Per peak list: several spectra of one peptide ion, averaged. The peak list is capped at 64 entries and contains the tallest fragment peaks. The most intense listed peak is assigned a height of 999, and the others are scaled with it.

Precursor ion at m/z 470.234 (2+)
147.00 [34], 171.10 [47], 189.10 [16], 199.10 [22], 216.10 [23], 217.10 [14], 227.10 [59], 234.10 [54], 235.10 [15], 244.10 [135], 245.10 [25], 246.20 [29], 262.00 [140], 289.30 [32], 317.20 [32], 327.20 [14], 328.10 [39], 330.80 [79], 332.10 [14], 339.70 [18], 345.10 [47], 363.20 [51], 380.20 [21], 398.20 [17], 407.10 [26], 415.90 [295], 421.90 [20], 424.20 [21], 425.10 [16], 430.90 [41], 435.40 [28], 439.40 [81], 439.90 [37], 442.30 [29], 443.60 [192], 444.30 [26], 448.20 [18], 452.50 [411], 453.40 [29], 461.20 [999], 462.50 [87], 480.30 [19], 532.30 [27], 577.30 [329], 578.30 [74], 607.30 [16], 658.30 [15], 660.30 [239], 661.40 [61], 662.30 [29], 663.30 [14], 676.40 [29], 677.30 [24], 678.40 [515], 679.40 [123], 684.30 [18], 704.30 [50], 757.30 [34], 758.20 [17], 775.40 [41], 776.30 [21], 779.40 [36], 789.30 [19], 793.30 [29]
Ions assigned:
y(1) +K: 147.00
y(2) +V: 246.20
y(3) +A: 317.20
y(5) +PY: 577.30
y(6) +T: 678.40
y(7) +T: 779.40
b(2) +C[+57.0215]T: 262.00
b(3) +T: 363.20
b(7): 793.30
y(6)-H2O: 660.30
b(2)-H2O: 244.10
b(3)-H2O: 345.10
b(4)-H2O: 442.30
b(6)-H2O: 676.40
b(7)-H2O: 775.40
a(2): 234.10
parent-H2O(2+): 461.20
y(5) 13C: 578.30
y(6) 13C: 679.40
b(7)-H2O 13C: 776.30
Top hit: C[+57.0215]TTPYAVK (high)
PTMs: carbamidomethylation on C1
Matched intensity: 58%
Protein match: Elongation factor 3 (tef3, O94489)
Protein positions: 125-132
Residues the ladder does not order: P4-Y5

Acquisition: Source organism: Schizosaccharomyces pombe. Fragmentation = CID. The fragment scans are low resolution (about ±0.5 m/z).